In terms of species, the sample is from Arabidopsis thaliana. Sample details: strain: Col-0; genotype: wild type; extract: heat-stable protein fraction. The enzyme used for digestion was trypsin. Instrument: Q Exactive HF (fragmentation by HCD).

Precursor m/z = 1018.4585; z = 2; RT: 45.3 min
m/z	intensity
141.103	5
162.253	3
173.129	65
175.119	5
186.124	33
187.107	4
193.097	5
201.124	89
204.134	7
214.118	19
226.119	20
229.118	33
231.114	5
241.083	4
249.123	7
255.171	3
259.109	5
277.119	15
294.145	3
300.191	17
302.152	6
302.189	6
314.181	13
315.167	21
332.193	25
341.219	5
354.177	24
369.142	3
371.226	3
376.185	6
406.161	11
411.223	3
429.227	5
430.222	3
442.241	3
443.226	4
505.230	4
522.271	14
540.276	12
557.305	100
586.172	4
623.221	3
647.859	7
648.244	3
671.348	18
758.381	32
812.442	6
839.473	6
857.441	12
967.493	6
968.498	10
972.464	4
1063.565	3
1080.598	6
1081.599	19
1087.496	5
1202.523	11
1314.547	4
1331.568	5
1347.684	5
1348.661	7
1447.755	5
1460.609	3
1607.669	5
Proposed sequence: TVVEFEEDDDVSNPQQGK
Probability: 99%
PTMs: none; Calculated monoisotopic mass: 2034.9018 Da; Cleavages seen: 14 of 17; From protein: 2S seed storage protein 5 (SESA5, Q9FH31); Neutral mass: 2034.902 Da; Residues whose order the peaks leave open: T1-V2, P14-Q15, G17-K18
Peak annotations: 204.134 -> y2+, 332.193 -> y3+, 557.305 -> y5+, 671.348 -> y6+, 758.381 -> y7+, 857.441 -> y8+, 972.464 -> y9+, 1087.496 -> y10+, 1202.523 -> y11+, 1331.568 -> y12+, 1460.609 -> y13+, 1607.669 -> y14+, 201.124 -> b2+, 300.191 -> b3+, 429.227 -> b4+, 186.124 -> y2-H2O+, 187.107 -> y2-NH3+, 314.181 -> y3-H2O+, 315.167 -> y3-NH3+, 442.241 -> y4-H2O+, 443.226 -> y4-NH3+, 540.276 -> y5-NH3+, 1314.547 -> y12-NH3+, 411.223 -> b4-H2O+, 173.129 -> a2+, 226.119 -> int(PQ), 229.118 -> int(VE), 249.123 -> int(EF-CO), 259.109 -> int(EF-H2O), 277.119 -> int(EF), 354.177 -> int(PQQ), 376.185 -> int(VEF), 406.161 -> int(EFE), 505.230 -> int(VEFE)